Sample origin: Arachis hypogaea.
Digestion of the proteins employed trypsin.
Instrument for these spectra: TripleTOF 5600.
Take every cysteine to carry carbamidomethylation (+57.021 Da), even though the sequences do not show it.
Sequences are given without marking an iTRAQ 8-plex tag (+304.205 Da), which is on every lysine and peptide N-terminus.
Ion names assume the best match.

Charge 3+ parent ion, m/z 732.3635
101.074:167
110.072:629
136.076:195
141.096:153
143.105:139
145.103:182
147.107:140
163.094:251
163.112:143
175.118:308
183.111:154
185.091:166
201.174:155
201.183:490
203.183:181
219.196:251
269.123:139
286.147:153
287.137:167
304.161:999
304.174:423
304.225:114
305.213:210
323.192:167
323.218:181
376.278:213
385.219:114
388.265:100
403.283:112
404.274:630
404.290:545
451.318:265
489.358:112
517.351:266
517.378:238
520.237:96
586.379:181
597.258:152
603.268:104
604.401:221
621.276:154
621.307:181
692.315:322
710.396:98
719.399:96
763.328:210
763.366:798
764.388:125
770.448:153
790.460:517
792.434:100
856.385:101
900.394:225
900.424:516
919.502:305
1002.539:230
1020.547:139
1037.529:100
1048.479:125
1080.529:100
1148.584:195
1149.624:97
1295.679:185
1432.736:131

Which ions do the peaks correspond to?
mz,ion
110.072,H immonium
175.118,y(1)
286.147,y(2)-H2O
287.137,y(2)-NH3
304.161,y(2)
305.213,tag ion
404.274,b(1)
520.237,y(4)
586.379,b(3)-H2O
603.268,y(5)-H2O
604.401,b(3)
621.276,y(5)
692.315,y(6)
763.366,y(7)
790.460,b(5)
900.424,y(8)
919.502,b(6)
1002.539,b(7)-H2O
1020.547,b(7)
1295.679,b(9)
1432.736,b(10)

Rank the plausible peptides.
#1 VLSADETQFHAATTDER | near certain, 99%

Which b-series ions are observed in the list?
b1, b3, b5, b6, b7, b9 and b10.